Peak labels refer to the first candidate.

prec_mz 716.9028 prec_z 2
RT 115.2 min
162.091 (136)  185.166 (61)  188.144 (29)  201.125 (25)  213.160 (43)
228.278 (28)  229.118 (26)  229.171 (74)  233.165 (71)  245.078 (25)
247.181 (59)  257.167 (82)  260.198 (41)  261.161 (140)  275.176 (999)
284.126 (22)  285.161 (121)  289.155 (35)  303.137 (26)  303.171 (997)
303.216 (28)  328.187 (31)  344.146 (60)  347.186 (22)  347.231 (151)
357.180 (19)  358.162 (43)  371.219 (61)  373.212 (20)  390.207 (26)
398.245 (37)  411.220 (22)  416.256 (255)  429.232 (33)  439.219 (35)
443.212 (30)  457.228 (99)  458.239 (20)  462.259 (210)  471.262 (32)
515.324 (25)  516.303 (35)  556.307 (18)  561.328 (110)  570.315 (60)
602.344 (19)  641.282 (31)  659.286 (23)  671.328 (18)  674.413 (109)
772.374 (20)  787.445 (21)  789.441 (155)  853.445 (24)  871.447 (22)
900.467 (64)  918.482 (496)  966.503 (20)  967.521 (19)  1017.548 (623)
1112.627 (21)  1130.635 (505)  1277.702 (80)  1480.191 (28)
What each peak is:
a2: 275.176
b2: 303.171
y9: 1017.548
y10: 1130.635
y8: 918.482
b3: 416.256
y4: 462.259
y7: 789.441
y3: 347.231
int FL: 261.161
b2-H2O: 285.161
y5: 561.328
y6: 674.413
y11: 1277.702
int FL-CO: 233.165
y8-H2O: 900.467
int LV-CO: 185.166
int VED: 344.146
int LV: 213.160
int EDL: 358.162
y2: 260.198
b3-H2O: 398.245
int DLV: 328.187
int DLVD: 443.212
int VE: 229.118
b4: 515.324
int SL: 201.125
int ED: 245.078
y10-H2O: 1112.627
Rank 1: (+42.01)-LFLVEDLVDSLK, leaning
Observed mass: 1431.791 Da

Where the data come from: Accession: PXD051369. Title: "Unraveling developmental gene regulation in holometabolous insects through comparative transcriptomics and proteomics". The sample originates from Bombyx mori. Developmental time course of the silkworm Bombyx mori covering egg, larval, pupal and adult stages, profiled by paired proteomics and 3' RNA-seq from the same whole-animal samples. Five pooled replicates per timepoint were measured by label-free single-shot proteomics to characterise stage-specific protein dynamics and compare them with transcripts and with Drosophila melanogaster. The proteins underwent trypsin digestion. The peptide ions were fragmented by HCD; the mass spectrometer was Orbitrap Exploris 480.